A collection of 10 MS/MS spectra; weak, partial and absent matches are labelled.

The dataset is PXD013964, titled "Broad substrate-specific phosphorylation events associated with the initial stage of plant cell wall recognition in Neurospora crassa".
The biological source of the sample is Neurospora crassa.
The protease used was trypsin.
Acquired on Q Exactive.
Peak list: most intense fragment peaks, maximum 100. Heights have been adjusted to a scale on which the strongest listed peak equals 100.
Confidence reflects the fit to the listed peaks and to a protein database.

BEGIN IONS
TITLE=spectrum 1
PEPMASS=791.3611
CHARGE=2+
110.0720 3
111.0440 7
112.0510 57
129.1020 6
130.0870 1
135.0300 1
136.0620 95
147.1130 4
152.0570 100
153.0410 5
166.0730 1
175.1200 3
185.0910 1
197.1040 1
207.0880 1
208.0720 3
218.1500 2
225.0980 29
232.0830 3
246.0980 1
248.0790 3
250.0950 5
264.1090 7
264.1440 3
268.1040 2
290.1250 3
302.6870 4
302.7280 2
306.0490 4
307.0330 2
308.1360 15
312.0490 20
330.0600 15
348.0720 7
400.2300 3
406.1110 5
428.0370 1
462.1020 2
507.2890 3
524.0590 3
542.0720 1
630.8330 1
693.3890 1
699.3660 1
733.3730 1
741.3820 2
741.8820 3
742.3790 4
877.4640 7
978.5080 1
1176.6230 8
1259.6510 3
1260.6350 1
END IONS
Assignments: 147.11 y1, 218.15 y2, 877.46 y9, 978.51 y10, 225.10 b2, 406.11 b3, 129.10 y1-H2O, 130.09 y1-NH3, 1259.65 y13-H3PO4, 207.09 b2-H2O, 308.14 b3-H3PO4, 197.10 a2, 742.38 precursor-H3PO4^2, 110.07 immonium H
Sequences that fit:
  SHT(ph)PTTPASTTTTAK (90%)
Error: -0.4 ppm
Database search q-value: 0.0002

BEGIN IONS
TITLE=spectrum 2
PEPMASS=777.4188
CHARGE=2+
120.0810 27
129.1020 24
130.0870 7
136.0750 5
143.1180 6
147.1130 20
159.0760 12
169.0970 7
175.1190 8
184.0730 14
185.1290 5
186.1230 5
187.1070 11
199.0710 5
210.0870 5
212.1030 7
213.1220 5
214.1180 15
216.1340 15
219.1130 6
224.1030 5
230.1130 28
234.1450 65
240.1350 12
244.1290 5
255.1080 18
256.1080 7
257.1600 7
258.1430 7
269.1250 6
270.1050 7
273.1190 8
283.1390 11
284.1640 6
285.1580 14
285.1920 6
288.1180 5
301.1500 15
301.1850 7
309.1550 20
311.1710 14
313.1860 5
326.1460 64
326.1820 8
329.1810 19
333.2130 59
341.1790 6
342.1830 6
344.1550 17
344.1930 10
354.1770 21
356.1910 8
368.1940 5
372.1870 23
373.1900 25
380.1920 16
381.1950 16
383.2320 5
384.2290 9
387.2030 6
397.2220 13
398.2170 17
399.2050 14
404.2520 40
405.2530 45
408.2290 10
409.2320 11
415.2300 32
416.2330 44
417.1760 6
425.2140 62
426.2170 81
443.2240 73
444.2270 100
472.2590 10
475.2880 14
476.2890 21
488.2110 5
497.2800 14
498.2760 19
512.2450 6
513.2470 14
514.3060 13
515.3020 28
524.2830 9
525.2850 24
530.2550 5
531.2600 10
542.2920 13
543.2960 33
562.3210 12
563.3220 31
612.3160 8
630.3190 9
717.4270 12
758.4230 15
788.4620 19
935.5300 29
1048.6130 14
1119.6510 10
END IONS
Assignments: 175.12 y1, 717.43 y7, 788.46 y8, 935.53 y9, 1048.61 y10, 1119.65 y11, 288.12 b3, 199.07 b2-H2O, 270.11 b3-H2O, 417.18 b4-H2O, 488.21 b5-H2O, 120.08 immonium F
Sequences that fit:
  ESAFALFASLLSAAR (90%)
Error: -1.2 ppm
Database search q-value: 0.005

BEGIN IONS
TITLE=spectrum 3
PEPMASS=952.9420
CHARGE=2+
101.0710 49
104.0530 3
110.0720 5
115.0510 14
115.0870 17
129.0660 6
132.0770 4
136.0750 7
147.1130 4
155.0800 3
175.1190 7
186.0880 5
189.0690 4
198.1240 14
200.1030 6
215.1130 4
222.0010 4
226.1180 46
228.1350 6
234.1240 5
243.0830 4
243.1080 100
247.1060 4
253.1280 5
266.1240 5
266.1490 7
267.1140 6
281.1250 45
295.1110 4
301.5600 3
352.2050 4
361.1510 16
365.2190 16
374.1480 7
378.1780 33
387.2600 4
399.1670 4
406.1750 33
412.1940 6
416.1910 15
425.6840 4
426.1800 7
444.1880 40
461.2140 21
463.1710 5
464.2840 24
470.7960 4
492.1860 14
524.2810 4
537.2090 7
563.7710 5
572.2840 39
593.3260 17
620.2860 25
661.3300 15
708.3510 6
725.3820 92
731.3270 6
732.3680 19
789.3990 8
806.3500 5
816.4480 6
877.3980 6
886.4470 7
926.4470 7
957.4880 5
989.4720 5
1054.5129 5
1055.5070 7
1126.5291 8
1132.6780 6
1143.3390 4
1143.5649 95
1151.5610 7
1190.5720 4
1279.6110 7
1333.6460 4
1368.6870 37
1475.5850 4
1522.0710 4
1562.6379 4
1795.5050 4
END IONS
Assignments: 412.19 y4, 620.29 y6, 989.47 y9, 1143.56 y11, 572.28 y11^2, 1368.69 y13, 115.05 b2, 243.11 b3, 406.18 b4, 537.21 b5, 200.10 y2-H2O, 731.33 y7-NH3, 1126.53 y11-NH3, 563.77 y11-NH3^2, 215.11 a3, 378.18 a4, 266.12 internal HAG, 524.28 internal PGLQQ, 101.07 immonium Q, 104.05 immonium M, 110.07 immonium H, 136.08 immonium Y
Sequences that fit:
  GGQYMPQPGLQQHAGHQA (90%)
Error: -2.8 ppm
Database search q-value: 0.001

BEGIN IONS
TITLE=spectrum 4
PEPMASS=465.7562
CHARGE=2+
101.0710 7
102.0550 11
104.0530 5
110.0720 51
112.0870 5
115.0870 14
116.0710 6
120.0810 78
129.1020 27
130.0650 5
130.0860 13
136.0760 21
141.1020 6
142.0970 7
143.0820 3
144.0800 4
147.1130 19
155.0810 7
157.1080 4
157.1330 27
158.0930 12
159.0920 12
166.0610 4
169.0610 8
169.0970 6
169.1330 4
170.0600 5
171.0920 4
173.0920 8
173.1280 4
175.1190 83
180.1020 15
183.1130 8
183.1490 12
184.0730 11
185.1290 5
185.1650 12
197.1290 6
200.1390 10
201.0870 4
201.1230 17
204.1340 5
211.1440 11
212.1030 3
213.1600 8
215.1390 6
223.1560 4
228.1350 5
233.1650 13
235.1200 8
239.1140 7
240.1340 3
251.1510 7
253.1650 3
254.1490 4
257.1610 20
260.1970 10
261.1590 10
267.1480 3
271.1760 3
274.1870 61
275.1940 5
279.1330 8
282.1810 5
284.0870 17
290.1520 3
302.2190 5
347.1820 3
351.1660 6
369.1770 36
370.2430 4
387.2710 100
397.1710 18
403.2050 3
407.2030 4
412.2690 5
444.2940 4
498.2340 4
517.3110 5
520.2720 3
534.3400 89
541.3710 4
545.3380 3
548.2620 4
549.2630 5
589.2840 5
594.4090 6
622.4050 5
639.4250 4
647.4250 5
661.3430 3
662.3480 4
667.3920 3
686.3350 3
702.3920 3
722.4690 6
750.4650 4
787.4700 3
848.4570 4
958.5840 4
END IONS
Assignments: 175.12 y1, 274.19 y2, 387.27 y3, 534.34 y4, 647.43 y5, 169.06 b2, 284.09 b3, 397.17 b4, 157.11 y1-H2O, 158.09 y1-NH3, 257.16 y2-NH3, 370.24 y3-NH3, 517.31 y4-NH3, 369.18 a4, 185.17 internal IV-CO, 213.16 internal IV, 233.17 internal LF-CO, 261.16 internal LF, 101.07 immonium Q, 112.09 immonium R-NH3, 120.08 immonium F
Sequences that fit:
  (pyro)-QGDLFIVR (99%)
Error: +0.8 ppm
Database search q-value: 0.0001

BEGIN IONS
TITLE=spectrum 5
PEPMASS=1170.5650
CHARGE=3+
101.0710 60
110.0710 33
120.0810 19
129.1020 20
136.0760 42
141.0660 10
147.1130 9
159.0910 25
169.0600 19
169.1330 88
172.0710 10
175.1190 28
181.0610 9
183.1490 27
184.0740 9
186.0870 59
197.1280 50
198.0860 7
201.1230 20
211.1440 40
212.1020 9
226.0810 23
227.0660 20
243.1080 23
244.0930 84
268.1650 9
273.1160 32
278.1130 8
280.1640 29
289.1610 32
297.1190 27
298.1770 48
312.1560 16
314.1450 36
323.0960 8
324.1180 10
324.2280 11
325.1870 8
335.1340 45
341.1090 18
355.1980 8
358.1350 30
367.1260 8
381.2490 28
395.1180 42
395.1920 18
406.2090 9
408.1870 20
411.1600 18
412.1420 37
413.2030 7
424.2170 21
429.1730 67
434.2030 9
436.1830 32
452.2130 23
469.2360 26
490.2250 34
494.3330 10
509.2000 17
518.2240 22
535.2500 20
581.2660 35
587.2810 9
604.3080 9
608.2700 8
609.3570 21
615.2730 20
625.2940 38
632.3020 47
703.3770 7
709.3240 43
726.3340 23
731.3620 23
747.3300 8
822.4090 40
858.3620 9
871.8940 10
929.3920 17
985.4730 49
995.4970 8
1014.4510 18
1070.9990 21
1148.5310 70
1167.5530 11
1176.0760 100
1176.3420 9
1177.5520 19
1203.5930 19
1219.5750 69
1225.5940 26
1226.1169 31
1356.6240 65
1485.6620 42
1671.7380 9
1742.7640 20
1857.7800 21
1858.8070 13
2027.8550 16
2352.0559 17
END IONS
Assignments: 175.12 y1, 289.16 y2, 581.27 y4, 709.32 y5, 822.41 y6, 985.47 y7, 1148.53 y8, 1219.58 y9, 1356.62 y10, 1485.66 y11, 1671.74 y12, 1742.76 y13, 871.89 y13^2, 1014.45 y16^2, 1071.00 y17^2, 1176.08 y19^2, 1225.59 y20^2, 186.09 b2, 314.15 b3, 429.17 b4, 625.29 b6, 726.33 b7, 1167.55 y19-NH3^2, 169.06 b2-NH3, 297.12 b3-NH3, 411.16 b4-H2O, 412.14 b4-NH3, 509.20 b5-NH3, 608.27 b6-NH3, 169.13 internal PV-CO, 172.07 internal GN, 183.15 internal PL-CO, 197.13 internal PV, 201.12 internal VT, 211.14 internal PL, 243.11 internal NQ, 244.09 internal QD, 273.12 internal TGN, 278.11 internal NY, 280.16 internal PVT-H2O, 298.18 internal PVT, 312.16 internal DPV, 324.23 internal PLL, 335.13 internal GNY, 355.20 internal PVTG, 358.14 internal NQD, 381.25 internal PLLG, 413.20 internal DPVT, 434.20 internal GNYV, 436.18 internal TGNY, 469.24 internal PVTGN, 494.33 internal PLLGI, 609.36 internal PLLGID, 632.30 internal PVTGNY, 101.07 immonium Q, 110.07 immonium H, 136.08 immonium Y, 159.09 immonium W
Sequences that fit:
  ANQDPVTGNYVPLLGIDAWEHAYYLQYENR (99%)
Error: +1.2 ppm
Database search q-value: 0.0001

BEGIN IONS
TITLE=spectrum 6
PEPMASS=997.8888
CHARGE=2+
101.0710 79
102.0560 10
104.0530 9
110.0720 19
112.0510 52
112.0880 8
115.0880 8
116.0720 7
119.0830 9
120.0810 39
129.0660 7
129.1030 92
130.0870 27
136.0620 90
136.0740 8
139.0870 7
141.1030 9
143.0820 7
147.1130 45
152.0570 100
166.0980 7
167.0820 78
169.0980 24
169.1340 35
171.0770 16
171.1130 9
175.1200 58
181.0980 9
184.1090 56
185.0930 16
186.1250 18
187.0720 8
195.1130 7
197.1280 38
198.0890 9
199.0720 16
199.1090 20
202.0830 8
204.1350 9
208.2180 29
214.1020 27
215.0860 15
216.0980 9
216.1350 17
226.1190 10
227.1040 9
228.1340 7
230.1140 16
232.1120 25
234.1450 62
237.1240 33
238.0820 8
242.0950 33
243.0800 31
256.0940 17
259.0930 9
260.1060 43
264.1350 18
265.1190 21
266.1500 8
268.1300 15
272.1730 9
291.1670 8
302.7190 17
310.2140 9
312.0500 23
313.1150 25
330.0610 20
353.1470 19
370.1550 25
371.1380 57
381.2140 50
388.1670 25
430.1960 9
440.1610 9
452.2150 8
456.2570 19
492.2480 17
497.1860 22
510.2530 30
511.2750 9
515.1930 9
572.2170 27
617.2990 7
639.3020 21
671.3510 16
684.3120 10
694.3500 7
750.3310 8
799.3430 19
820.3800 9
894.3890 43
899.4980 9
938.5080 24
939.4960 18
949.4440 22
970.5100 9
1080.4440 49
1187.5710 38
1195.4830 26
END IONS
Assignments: 147.11 y1, 234.15 y2, 381.21 y3, 510.25 y4, 639.30 y5, 260.11 b2, 388.17 b3, 129.10 y1-H2O, 130.09 y1-NH3, 216.14 y2-H2O, 492.25 y4-H2O, 750.33 y6-H2O, 894.39 y8-H3PO4, 1080.44 y10-H3PO4, 1195.48 y11-H3PO4, 242.10 b2-H2O, 243.08 b2-NH3, 370.16 b3-H2O, 371.14 b3-NH3, 515.19 b5-NH3, 572.22 b6-NH3, 684.31 b7-H2O, 799.34 b8-H2O, 101.07 a1, 232.11 a2, 202.08 internal SGG, 228.13 internal GGL, 102.06 immonium E, 104.05 immonium M, 120.08 immonium F
Sequences that fit:
  QMQSGGLDGEGS(ph)EEEFSK (99%)
Error: +0.9 ppm

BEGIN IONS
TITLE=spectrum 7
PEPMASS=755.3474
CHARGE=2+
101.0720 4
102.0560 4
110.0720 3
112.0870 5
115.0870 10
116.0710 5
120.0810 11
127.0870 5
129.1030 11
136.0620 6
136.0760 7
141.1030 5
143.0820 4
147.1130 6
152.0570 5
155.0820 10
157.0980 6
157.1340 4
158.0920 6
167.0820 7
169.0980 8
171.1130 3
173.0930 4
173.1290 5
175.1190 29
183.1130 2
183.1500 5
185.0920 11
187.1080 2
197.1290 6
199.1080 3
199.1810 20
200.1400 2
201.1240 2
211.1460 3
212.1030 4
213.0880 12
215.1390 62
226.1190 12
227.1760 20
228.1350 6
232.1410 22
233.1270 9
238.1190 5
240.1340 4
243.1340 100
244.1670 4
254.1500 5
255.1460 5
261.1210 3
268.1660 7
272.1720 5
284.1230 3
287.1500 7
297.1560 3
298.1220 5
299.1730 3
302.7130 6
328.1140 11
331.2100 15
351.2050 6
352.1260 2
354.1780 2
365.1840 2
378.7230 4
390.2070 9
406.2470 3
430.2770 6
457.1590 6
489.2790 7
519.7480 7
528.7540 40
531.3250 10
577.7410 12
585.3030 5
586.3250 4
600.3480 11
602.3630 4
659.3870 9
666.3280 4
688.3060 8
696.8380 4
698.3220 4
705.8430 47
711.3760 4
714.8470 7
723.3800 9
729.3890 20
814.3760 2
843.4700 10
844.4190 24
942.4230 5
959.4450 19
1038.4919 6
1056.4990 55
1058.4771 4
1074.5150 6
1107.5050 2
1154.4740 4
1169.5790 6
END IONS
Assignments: 175.12 y1, 232.14 y2, 331.21 y3, 430.28 y4, 531.33 y5, 698.32 y6, 1154.47 y10, 577.74 y10^2, 243.13 b2, 158.09 y1-NH3, 600.35 y6-H3PO4, 729.39 y7-H3PO4, 844.42 y8-H3PO4, 959.45 y9-H3PO4, 1056.50 y10-H3PO4, 528.75 y10-H3PO4^2, 1169.58 y11-H3PO4, 215.14 a2, 129.10 internal VG-CO, 157.10 internal VG, 173.13 internal TV-CO, 183.11 internal TV-H2O, 183.15 internal LP-CO, 185.09 internal PD-CO, 201.12 internal TV, 211.15 internal LP, 213.09 internal PD, 328.11 internal PDD, 457.16 internal PDDE, 102.06 immonium E, 112.09 immonium R-NH3
Sequences that fit:
  LELPDDES(ph)TVVGR (98%)
Error: +2.8 ppm
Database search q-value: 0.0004

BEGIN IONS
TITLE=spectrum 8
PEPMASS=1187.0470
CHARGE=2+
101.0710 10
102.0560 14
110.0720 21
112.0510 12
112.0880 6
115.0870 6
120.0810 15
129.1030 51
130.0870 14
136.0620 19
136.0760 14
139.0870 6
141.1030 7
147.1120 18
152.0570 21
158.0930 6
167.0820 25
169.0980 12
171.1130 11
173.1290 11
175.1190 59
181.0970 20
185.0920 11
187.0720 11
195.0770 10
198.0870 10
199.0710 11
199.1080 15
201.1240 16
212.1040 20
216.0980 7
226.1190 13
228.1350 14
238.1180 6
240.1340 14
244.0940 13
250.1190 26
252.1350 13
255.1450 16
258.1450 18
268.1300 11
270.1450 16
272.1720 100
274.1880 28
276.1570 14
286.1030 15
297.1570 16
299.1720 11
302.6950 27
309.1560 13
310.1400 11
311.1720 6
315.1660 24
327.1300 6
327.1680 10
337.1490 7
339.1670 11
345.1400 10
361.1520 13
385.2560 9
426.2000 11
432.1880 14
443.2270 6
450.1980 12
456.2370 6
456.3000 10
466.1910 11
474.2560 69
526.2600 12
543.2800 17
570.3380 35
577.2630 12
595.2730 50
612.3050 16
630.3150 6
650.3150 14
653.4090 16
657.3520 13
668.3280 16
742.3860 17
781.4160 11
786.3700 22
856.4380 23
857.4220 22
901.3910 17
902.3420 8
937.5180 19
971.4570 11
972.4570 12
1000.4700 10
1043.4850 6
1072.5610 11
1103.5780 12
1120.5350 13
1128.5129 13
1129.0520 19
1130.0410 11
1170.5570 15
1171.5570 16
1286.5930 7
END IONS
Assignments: 147.11 y1, 276.16 y2, 474.26 y4, 902.34 y8, 315.17 b3, 443.23 b4, 657.35 b6, 1072.56 b10, 129.10 y1-H2O, 130.09 y1-NH3, 258.15 y2-H2O, 456.24 y4-H2O, 543.28 y5-H3PO4, 630.32 y6-H3PO4, 297.16 b3-H2O, 426.20 b4-NH3, 526.26 b5-H2O, 1000.47 b21-H3PO4^2, 101.07 immonium Q, 102.06 immonium E
Sequences that fit:
  KADQTLSNTLGGAVDSSSS(ph)PTEK (80%)

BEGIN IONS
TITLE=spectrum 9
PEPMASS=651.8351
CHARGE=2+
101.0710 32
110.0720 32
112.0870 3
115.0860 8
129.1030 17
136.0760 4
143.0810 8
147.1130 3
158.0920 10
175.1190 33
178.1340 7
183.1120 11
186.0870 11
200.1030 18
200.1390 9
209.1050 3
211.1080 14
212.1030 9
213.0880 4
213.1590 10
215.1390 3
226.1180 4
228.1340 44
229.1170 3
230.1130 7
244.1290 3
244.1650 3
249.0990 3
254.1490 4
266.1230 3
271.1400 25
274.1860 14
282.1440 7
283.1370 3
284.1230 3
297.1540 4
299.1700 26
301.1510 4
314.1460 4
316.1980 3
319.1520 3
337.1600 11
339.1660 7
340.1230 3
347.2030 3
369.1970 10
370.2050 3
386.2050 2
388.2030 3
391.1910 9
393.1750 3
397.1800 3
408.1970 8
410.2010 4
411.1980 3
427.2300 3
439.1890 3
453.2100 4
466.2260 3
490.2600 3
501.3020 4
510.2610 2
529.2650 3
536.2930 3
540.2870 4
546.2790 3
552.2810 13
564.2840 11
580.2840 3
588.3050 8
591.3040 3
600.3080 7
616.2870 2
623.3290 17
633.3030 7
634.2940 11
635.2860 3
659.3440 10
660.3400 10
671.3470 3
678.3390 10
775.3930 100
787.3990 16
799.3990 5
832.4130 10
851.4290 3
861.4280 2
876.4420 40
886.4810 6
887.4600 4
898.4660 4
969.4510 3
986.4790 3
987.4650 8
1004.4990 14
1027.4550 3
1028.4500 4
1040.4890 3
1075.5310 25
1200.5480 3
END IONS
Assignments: 175.12 y1, 391.19 y3, 490.26 y4, 591.30 y5, 678.34 y6, 775.39 y7, 388.20 y7^2, 876.44 y8, 1004.50 y9, 1075.53 y10, 228.13 b2, 299.17 b3, 427.23 b4, 158.09 y1-NH3, 986.48 y9-H2O, 987.47 y9-NH3, 529.27 y10-H2O^2, 211.11 b2-NH3, 282.14 b3-NH3, 410.20 b4-NH3, 510.26 b5-H2O, 200.14 a2, 186.09 internal NA, 200.10 internal AQ, 212.10 internal QT-H2O, 230.11 internal QT, 283.14 internal AQT-H2O, 301.15 internal AQT, 314.15 internal NAQ, 101.07 immonium Q, 112.09 immonium R-NH3
Sequences that fit:
  INAQTPSTVSER (99%)
Error: -1.5 ppm
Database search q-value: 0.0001

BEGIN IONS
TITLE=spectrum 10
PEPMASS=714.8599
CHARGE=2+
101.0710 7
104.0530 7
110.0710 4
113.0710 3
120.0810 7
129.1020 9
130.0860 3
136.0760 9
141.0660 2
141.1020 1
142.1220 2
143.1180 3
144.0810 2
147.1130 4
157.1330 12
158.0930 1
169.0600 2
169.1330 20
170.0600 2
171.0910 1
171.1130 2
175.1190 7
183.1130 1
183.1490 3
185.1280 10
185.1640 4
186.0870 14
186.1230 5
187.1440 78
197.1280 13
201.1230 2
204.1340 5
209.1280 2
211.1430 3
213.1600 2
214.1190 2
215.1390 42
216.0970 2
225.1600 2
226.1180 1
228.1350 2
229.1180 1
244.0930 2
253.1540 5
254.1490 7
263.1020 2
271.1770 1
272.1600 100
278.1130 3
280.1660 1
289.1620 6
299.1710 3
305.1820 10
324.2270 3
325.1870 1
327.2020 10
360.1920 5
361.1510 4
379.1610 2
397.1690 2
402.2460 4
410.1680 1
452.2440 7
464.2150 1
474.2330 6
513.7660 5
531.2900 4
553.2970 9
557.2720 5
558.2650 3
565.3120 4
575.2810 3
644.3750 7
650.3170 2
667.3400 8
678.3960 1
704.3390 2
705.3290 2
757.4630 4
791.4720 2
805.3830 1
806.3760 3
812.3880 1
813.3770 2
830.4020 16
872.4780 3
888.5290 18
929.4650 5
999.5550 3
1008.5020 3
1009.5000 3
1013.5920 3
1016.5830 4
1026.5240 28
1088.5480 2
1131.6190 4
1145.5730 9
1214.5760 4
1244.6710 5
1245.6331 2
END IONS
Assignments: 147.11 y1, 204.13 y2, 305.18 y3, 553.30 y5, 667.34 y6, 830.40 y7, 929.47 y8, 1026.52 y9, 513.77 y9^2, 1214.58 y11, 215.14 b2, 272.16 b3, 129.10 y1-H2O, 130.09 y1-NH3, 186.12 y2-H2O, 650.32 y6-NH3, 812.39 y7-H2O, 813.38 y7-NH3, 1009.50 y9-NH3, 197.13 b2-H2O, 254.15 b3-H2O, 187.14 a2, 143.12 internal LG-CO, 171.11 internal LG, 216.10 internal NT, 278.11 internal YN, 360.19 internal PVY, 361.15 internal YNT-H2O, 379.16 internal YNT, 464.22 internal NTFT, 474.23 internal PVYN, 575.28 internal PVYNT, 104.05 immonium M, 120.08 immonium F, 136.08 immonium Y
Sequences that fit:
  TLGMPVYNTFTGK (99%)
Error: -4.6 ppm
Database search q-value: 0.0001